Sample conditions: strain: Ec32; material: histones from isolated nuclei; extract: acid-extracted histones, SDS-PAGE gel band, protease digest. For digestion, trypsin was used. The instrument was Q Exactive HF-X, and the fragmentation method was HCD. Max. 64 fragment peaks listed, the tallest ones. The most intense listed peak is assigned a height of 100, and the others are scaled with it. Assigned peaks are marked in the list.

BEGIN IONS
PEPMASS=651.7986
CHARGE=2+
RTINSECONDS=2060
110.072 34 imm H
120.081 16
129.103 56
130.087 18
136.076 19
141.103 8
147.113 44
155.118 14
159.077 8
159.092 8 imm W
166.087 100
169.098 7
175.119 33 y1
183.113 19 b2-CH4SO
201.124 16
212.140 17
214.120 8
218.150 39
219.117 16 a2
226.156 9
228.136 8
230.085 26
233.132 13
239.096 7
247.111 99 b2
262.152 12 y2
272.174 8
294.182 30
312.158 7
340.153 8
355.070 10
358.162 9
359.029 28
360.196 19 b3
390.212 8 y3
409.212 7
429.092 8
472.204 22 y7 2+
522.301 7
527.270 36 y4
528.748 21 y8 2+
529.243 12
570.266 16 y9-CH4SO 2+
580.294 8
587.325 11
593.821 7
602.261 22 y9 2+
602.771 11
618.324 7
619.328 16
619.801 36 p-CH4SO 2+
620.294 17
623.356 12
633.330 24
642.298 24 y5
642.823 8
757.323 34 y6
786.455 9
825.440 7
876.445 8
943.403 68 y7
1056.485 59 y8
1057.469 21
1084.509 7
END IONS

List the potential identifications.
VM(ox)IWDDHQSR
Confidence: firm, 99%